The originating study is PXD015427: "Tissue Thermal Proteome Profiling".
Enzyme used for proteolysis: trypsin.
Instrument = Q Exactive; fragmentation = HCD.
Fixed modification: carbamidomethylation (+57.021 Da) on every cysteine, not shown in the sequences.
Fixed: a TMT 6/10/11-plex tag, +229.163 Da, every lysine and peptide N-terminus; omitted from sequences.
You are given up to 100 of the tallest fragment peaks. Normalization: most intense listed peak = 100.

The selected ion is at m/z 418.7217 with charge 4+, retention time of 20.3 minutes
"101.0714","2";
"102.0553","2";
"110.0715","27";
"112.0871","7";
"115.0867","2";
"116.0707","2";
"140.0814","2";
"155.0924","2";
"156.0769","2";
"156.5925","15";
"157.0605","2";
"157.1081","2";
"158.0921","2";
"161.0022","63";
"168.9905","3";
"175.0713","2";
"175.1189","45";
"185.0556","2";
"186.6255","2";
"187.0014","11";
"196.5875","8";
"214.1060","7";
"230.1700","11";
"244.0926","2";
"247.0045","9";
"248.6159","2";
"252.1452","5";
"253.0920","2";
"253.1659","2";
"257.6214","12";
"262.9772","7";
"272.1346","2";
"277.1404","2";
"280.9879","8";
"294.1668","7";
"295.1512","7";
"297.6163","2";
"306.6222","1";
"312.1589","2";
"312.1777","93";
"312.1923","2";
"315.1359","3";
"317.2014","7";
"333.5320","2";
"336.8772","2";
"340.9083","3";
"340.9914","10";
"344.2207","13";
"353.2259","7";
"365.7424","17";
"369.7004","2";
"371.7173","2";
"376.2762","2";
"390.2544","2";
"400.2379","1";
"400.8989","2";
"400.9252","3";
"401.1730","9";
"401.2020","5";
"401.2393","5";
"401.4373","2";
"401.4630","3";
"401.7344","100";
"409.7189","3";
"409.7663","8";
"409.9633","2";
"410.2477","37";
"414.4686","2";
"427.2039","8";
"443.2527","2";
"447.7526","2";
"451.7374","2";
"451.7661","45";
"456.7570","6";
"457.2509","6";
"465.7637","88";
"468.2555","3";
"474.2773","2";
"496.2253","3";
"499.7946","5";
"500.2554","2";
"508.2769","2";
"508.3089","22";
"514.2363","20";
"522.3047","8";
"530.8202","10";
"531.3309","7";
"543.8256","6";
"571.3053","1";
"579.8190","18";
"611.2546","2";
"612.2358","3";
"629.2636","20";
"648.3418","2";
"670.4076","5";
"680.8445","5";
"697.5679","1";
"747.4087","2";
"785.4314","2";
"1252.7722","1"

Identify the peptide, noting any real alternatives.
- STLRDQIN[Deamidated]SDHR | confident, 99%

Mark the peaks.
m/z 101.0714: Imm-Q
m/z 110.0715: Imm-H
m/z 112.0871: Imm-R-NH3
m/z 156.5925: y2²⁺
m/z 157.1081: y1-H2O
m/z 158.0921: y1-NH3
m/z 175.1189: y1
m/z 214.1060: y3²⁺
m/z 230.1700: cleaved tag
m/z 244.0926: internal-DQ
m/z 248.6159: y4-H2O²⁺
m/z 253.0920: internal-DH
m/z 257.6214: y4²⁺
m/z 272.1346: internal-RD
m/z 294.1668: y2-H2O
m/z 295.1512: y2-NH3
m/z 306.6222: y5-NH3²⁺
m/z 312.1777: y2
m/z 315.1359: y5²⁺
m/z 317.2014: b1
m/z 344.2207: b4²⁺
m/z 390.2544: a2
m/z 400.2379: b2-H2O
m/z 401.7344: b5²⁺
m/z 414.4686: parent-NH3⁴⁺
m/z 427.2039: y3
m/z 456.7570: b6-H2O²⁺
m/z 457.2509: b6-NH3²⁺
m/z 465.7637: b6²⁺
m/z 496.2253: y4-H2O
m/z 514.2363: y4
m/z 522.3047: b7²⁺
m/z 531.3309: b3
m/z 571.3053: b8-NH3²⁺
m/z 579.8190: b8²⁺
m/z 611.2546: y5-H2O
m/z 612.2358: y5-NH3
m/z 629.2636: y5
m/z 670.4076: b4-NH3
m/z 680.8445: b10²⁺
m/z 785.4314: b5-NH3

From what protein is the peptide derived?
Splicing factor 3a, subunit 3 (Sf3a3, Q4KLI7), residues 31 to 42.

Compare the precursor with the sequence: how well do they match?
Calc. m/z 418.7208, error +2.3 ppm.